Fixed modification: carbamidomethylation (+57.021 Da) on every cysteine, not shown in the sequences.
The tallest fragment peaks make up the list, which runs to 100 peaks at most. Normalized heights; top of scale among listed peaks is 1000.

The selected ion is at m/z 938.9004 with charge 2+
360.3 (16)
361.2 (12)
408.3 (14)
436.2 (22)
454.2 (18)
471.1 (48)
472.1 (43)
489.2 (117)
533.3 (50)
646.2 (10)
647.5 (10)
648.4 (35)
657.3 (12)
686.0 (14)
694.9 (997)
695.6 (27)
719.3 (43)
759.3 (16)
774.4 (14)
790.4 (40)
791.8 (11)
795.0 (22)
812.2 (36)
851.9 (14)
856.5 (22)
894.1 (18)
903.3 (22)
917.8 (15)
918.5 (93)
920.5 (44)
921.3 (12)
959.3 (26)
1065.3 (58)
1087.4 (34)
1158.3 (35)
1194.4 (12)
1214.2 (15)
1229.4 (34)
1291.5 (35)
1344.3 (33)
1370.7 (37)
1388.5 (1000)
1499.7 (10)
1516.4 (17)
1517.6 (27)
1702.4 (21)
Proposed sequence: SSNAEPPEFGAAADGDADR
P(correct): 99%
Modified residues: none; Calculated mass: 1875.7871 Da; Explained intensity: 84%; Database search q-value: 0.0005; Measured neutral mass: 1875.786 Da; Order taken from the database: S1-N3, P7-E8, G10-A11, G15-R19
Peaks accounted for:
y6 648.4
y7 719.3
y8 790.4
y10 918.5
y11 1065.3
y13 1291.5
y14 1388.5
y14++ 694.9
y15 1517.6
y16++ 795.0
b5 489.2
b8 812.2
b9 959.3
b11 1087.4
b12 1158.3
b13 1229.4
b14 1344.3
y14-H2O 1370.7
b5-H2O 471.1

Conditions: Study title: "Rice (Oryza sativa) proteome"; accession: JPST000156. The sample was sourced from Oryza sativa. Tryptic digests of cultured rice cell proteins, optionally fractionated by SCX or IEF; nanoLC-MS/MS on an LTQ Orbitrap hybrid ion trap-orbitrap. Proteolysis was carried out with trypsin. Source instrument: LTQ Orbitrap. Fragments were measured at unit resolution, so match them within 0.5 m/z.